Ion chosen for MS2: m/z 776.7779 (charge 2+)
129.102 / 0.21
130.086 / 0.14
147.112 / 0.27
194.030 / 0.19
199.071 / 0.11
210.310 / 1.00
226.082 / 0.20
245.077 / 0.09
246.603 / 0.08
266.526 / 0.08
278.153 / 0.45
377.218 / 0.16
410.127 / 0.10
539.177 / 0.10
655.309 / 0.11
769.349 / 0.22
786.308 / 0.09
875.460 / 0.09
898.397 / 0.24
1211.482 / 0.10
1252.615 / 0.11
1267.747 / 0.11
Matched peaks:
278.153,y2
147.112,y1
898.397,y7
769.349,y6
129.102,y1-18
226.082,b2-18
377.218,y3
130.086,y1-17
655.309,y5
1211.482,y10-98
Rank 1: ENDS[Phospho]EENDYVMK
Match probability: 0.99
Mods: phosphorylation on S4; Chemical formula: C59H90N15O30PS; Error: -1.5 ppm; Matched intensity: 49%; Cleavages seen: 6 of 11; Stretches of unproven order: E1-E5, D8-Y9

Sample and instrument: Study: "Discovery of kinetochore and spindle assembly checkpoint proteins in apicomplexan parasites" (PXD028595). The sample analysed here came from Plasmodium berghei anka. Conditions of this sample: strain: ANKA; extract: immunoprecipitation (on-bead digest). MS used: Q Exactive HF.